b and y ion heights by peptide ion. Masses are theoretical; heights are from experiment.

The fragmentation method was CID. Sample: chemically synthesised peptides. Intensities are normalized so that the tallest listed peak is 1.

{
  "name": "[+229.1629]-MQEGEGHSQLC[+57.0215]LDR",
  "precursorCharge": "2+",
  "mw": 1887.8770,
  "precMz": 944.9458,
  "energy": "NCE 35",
  "msms": {"290.146": [0.02, "y2"], "361.211": [0.25, "b1"], "403.230": [0.05, "y3"], "489.269": [0.36, "b2"], "499.732": [0.07, "b7(2+)"], "543.261": [0.05, "y9(2+)"], "563.261": [0.18, "y4"], "607.783": [0.21, "y10(2+)"], "618.312": [0.68, "b3"], "636.294": [0.02, "y11(2+)"], "663.819": [0.14, "b10(2+)"], "675.333": [0.21, "b4"], "676.345": [0.27, "y5"], "700.815": [0.09, "y12(2+)"], "743.834": [0.23, "b11(2+)"], "764.844": [0.05, "y13(2+)"], "800.376": [0.14, "b12(2+)"], "804.403": [1.00, "y6"], "857.890": [0.32, "b13(2+)"], "861.397": [0.32, "b6"], "891.435": [0.93, "y7"], "998.456": [0.45, "b7"], "1028.494": [0.20, "y8"], "1085.516": [0.96, "y9"], "1213.547": [0.16, "b9"], "1214.558": [0.20, "y10"], "1271.580": [0.68, "y11"], "1326.631": [0.21, "b10"], "1400.622": [0.21, "y12"], "1486.662": [0.05, "b11"], "1528.681": [0.16, "y13"], "1599.746": [0.04, "b12"], "1714.773": [0.71, "b13"]}
}

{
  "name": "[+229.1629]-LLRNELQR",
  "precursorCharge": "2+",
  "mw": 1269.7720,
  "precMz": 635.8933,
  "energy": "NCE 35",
  "msms": {"303.178": [0.05, "y2"], "343.254": [0.20, "b1"], "363.745": [0.09, "b4(2+)"], "416.262": [0.93, "y3"], "428.266": [0.25, "b5(2+)"], "456.338": [0.20, "b2"], "464.770": [0.07, "y7(2+)"], "484.808": [0.16, "b6(2+)"], "545.304": [0.18, "y4"], "548.837": [0.61, "b7(2+)"], "612.439": [0.32, "b3"], "659.347": [0.34, "y5"], "726.482": [0.20, "b4"], "815.448": [0.05, "y6"], "855.525": [0.84, "b5"], "928.532": [0.07, "y7"], "968.609": [0.18, "b6"], "1096.668": [1.00, "b7"]}
}

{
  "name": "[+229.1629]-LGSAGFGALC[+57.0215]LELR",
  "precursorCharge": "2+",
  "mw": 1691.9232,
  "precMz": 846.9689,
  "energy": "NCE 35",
  "msms": {"288.203": [0.49, "y2"], "343.254": [0.32, "b1"], "400.276": [0.27, "b2"], "417.246": [0.11, "y3"], "487.308": [0.45, "b3"], "530.330": [0.31, "y4"], "539.789": [0.07, "y9(2+)"], "558.345": [0.30, "b4"], "603.819": [0.08, "y11(2+)"], "615.366": [0.34, "b5"], "647.335": [0.01, "y12(2+)"], "675.845": [0.04, "y13(2+)"], "690.360": [0.21, "y5"], "762.435": [0.38, "b6"], "803.444": [0.31, "y6"], "819.456": [0.45, "b7"], "874.482": [0.13, "y7"], "890.493": [0.67, "b8"], "931.503": [0.45, "y8"], "1003.577": [0.52, "b9"], "1078.571": [0.19, "y9"], "1135.593": [0.64, "y10"], "1163.608": [0.53, "b10"], "1206.630": [0.34, "y11"], "1276.692": [0.25, "b11"], "1293.662": [0.25, "y12"], "1350.683": [1.00, "y13"], "1405.735": [0.87, "b12"], "1518.819": [0.24, "b13"]}
}

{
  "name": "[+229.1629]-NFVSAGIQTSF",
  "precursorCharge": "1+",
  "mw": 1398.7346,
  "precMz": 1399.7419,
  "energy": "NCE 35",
  "msms": {"491.282": [0.30, "b2"], "590.350": [0.58, "b3"], "677.382": [0.43, "b4"], "723.367": [0.01, "y7"], "748.419": [0.48, "b5"], "805.441": [0.80, "b6"], "810.399": [0.03, "y8"], "909.468": [0.01, "y9"], "918.525": [1.00, "b7"], "1046.583": [0.98, "b8"], "1056.536": [0.03, "y10"], "1147.631": [0.64, "b9"], "1234.663": [0.50, "b10"]}
}

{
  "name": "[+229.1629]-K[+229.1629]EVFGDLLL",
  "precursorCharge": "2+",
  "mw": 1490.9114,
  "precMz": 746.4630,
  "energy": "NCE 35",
  "msms": {"481.807": [0.02, "b4(2+)"], "510.318": [0.03, "b5(2+)"], "567.832": [0.50, "b6(2+)"], "587.428": [0.02, "b1"], "624.374": [1.00, "b7(2+)"], "680.916": [0.97, "b8(2+)"], "716.471": [0.02, "b2"], "815.539": [0.03, "b3"], "962.608": [0.02, "b4"], "1134.656": [0.03, "b6"], "1247.740": [0.03, "b7"]}
}

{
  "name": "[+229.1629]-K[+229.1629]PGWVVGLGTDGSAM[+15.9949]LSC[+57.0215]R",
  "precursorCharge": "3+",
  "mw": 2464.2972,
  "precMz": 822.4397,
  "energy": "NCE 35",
  "msms": {"464.294": [0.18, "b4(2+)"], "513.829": [0.64, "b5(2+)"], "535.266": [0.09, "y4"], "563.363": [0.73, "b6(2+)"], "587.428": [0.27, "b1"], "591.874": [0.64, "b7(2+)"], "648.416": [0.55, "b8(2+)"], "670.800": [0.09, "y13(2+)"], "676.926": [0.45, "b9(2+)"], "682.301": [0.09, "y5"], "720.334": [0.27, "y14(2+)"], "727.450": [0.45, "b10(2+)"], "741.502": [0.09, "b3"], "769.869": [0.18, "y15(2+)"], "784.964": [1.00, "b11(2+)"], "856.990": [0.18, "b13(2+)"], "892.509": [0.18, "b14(2+)"], "897.392": [0.36, "y8"], "966.027": [0.09, "b15(2+)"], "1012.419": [0.18, "y9"], "1022.569": [0.18, "b16(2+)"], "1026.650": [0.09, "b5"], "1066.085": [0.09, "b17(2+)"], "1113.466": [0.27, "y10"], "1125.719": [0.09, "b6"], "1146.100": [0.27, "b18(2+)"], "1170.488": [0.45, "y11"], "1340.593": [0.18, "y13"]}
}

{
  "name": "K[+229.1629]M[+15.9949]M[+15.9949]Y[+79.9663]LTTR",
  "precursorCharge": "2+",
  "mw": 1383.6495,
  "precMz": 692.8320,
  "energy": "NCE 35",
  "msms": {"276.167": [0.02, "y2"], "377.214": [0.06, "y3"], "490.298": [0.02, "y4"], "504.728": [0.01, "b5(2+)"], "505.301": [0.03, "b2"], "555.252": [0.02, "b6(2+)"], "605.776": [0.01, "b7(2+)"], "652.336": [1.00, "b3"], "733.328": [0.01, "y5"], "880.363": [0.02, "y6"], "895.366": [0.01, "b4"], "1008.450": [0.05, "b5"], "1027.399": [0.03, "y7"], "1109.497": [0.03, "b6"], "1210.545": [0.04, "b7"]}
}

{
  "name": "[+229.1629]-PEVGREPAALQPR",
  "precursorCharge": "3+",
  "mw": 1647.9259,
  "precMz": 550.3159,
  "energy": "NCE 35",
  "msms": {"175.119": [0.13, "y1"], "257.161": [0.02, "y4(2+)"], "272.172": [0.11, "y2"], "327.223": [0.01, "b1"], "376.724": [0.14, "y7(2+)"], "384.732": [0.73, "b5(2+)"], "400.230": [0.07, "y3"], "441.246": [0.11, "y8(2+)"], "449.253": [0.54, "b6(2+)"], "456.266": [0.54, "b2"], "497.780": [0.05, "b7(2+)"], "513.314": [0.22, "y4"], "519.296": [0.25, "y9(2+)"], "533.298": [0.16, "b8(2+)"], "555.334": [0.10, "b3"], "568.817": [0.18, "b9(2+)"], "584.352": [0.23, "y5"], "597.341": [0.64, "y11(2+)"], "612.355": [0.13, "b4"], "625.359": [0.27, "b10(2+)"], "655.389": [0.15, "y6"], "661.862": [0.04, "y12(2+)"], "689.388": [1.00, "b11(2+)"], "737.914": [0.62, "b12(2+)"], "752.441": [1.00, "y7"], "881.484": [0.29, "y8"], "1249.710": [0.02, "b10"]}
}

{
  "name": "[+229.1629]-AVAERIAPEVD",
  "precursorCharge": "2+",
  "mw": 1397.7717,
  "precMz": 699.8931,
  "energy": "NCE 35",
  "msms": {"301.207": [0.07, "b1"], "378.732": [0.10, "b5(2+)"], "400.276": [0.06, "b2"], "435.274": [0.04, "b6(2+)"], "459.209": [0.08, "y4"], "470.793": [0.05, "b7(2+)"], "471.313": [0.15, "b3"], "500.259": [0.04, "y9(2+)"], "519.319": [0.07, "b8(2+)"], "530.246": [0.02, "y5"], "583.840": [1.00, "b9(2+)"], "600.355": [0.07, "b4"], "643.330": [0.27, "y6"], "756.457": [0.03, "b5"], "799.431": [0.05, "y7"], "869.541": [0.02, "b6"], "928.473": [0.01, "y8"], "940.578": [0.07, "b7"], "999.511": [0.03, "y9"], "1098.579": [0.03, "y10"]}
}

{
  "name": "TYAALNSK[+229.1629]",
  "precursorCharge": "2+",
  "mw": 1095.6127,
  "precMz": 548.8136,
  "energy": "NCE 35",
  "msms": {"265.118": [0.16, "b2"], "336.155": [0.26, "b3"], "345.721": [0.04, "y4(2+)"], "376.276": [0.34, "y1"], "381.240": [0.06, "y5(2+)"], "407.193": [0.24, "b4"], "416.758": [0.35, "y6(2+)"], "463.308": [0.55, "y2"], "498.290": [0.08, "y7(2+)"], "520.277": [0.59, "b5"], "577.351": [1.00, "y3"], "634.320": [0.15, "b6"], "690.435": [0.36, "y4"], "721.352": [0.12, "b7"], "761.472": [0.24, "y5"], "832.509": [0.22, "y6"]}
}

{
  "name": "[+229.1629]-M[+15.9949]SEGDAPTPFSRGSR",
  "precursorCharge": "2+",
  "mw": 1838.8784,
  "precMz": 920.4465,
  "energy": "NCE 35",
  "msms": {"319.172": [0.01, "y3"], "377.206": [0.01, "b1"], "502.767": [0.02, "y9(2+)"], "538.286": [0.05, "y10(2+)"], "593.280": [0.06, "b3"], "624.310": [0.02, "y12(2+)"], "650.302": [0.01, "b4"], "688.831": [0.01, "y13(2+)"], "732.347": [0.03, "y14(2+)"], "761.364": [0.01, "b12(2+)"], "765.329": [0.73, "b5"], "789.875": [0.03, "b13(2+)"], "806.427": [0.03, "y7"], "833.391": [0.03, "b14(2+)"], "836.366": [0.02, "b6"], "1004.527": [0.04, "y9"], "1034.466": [0.01, "b8"], "1075.564": [1.00, "y10"], "1247.613": [0.13, "y12"], "1463.687": [0.01, "y14"], "1665.774": [0.02, "b14"]}
}